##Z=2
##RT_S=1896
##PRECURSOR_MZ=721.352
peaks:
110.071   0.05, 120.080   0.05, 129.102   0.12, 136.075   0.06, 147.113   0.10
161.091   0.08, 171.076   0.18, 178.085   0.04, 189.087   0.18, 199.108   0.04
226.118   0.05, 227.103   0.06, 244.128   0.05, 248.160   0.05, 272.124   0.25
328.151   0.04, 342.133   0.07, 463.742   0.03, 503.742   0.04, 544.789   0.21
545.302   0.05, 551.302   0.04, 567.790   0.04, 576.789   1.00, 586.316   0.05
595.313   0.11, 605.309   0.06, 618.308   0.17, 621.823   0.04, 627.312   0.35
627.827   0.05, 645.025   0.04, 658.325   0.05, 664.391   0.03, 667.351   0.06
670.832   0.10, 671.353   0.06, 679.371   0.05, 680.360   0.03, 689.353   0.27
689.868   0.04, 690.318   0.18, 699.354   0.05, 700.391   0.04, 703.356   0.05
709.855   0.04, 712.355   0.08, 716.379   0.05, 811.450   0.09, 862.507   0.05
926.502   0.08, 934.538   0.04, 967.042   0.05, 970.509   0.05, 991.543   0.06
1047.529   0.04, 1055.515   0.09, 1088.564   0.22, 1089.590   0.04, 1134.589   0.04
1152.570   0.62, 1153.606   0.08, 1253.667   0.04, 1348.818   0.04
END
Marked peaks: 576.79 y9(2+), 1152.57 y9, 627.31 y10(2+), 689.35 precursor-CH4SO(2+), 272.12 b3-H2O, 544.79 y9-CH4SO(2+), 189.09 b2, 171.08 b2-H2O, 618.31 y10-H2O(2+), 129.10 y1-H2O, 595.31 y10-CH4SO(2+), 147.11 y1, 670.83 y11(2+), 811.45 y6, 1055.52 y8, 712.36 precursor-H2O(2+), 161.09 a2, 342.13 int PED, 227.10 int PE, 120.08 imm(F), 248.16 y2, 551.30 y4, 328.15 int TPE, 199.11 int TP, 567.79 y9-H2O(2+), 463.74 y7(2+)
Assignment: TSTPEDFIRM(ox)TK
Confidence: 0.99
PTMs: oxidation on M10
Calculated mass: 1440.6919 Da
Intensity explained: 67%
Protein match: Talin-1 (TLN1, Q9Y490)
Position in protein: 2169-2180
Organism: Homo sapiens
Neutral mass: 1440.689 Da

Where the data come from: Organism of origin: Homo sapiens. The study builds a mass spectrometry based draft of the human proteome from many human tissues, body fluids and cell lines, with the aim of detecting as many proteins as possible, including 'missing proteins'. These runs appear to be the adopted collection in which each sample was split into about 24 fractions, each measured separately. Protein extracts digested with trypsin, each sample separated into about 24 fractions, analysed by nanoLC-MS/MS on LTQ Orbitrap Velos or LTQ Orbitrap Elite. Proteolysis was carried out with trypsin. The experiment used HCD for fragmentation.